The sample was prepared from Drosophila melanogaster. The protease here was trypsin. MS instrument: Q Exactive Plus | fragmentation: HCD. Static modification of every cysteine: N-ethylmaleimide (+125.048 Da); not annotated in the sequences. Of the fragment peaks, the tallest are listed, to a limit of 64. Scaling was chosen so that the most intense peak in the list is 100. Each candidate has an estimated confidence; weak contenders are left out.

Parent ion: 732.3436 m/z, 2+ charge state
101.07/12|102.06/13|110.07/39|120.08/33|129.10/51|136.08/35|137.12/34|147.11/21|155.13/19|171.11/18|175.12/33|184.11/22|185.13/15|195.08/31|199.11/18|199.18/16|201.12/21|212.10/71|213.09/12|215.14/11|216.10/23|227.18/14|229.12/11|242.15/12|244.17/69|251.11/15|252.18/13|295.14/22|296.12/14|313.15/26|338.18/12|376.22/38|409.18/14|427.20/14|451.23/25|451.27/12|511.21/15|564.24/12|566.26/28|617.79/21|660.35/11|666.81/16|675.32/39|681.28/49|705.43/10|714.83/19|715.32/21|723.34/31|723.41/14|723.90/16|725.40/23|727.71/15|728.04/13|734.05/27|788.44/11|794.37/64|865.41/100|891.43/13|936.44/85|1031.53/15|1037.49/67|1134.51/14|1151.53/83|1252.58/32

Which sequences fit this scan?
1. NPTNTAALDDFER 99%

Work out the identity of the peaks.
E immonium at 102.06; F immonium at 120.08; internal-PT-CO at 171.11; y1 at 175.12; a2 at 184.11; internal-AL at 185.13; b2-NH3 at 195.08; internal-PT at 199.11; internal-LD-CO at 201.12; b2 at 212.10; internal-TN at 216.10; internal-LD at 229.12; b3-H2O at 295.14; b3-NH3 at 296.12; b3 at 313.15; b4-H2O at 409.18; b4 at 427.20; y3 at 451.23; b5-NH3 at 511.21; y4 at 566.26; y11-H2O++ at 617.79; y12-NH3++ at 666.81; y12++ at 675.32; y5 at 681.28; p-H2O++ at 723.34; y6 at 794.37; y7 at 865.41; y8 at 936.44; y9 at 1037.49; y10-NH3 at 1134.51; y10 at 1151.53; y11 at 1252.58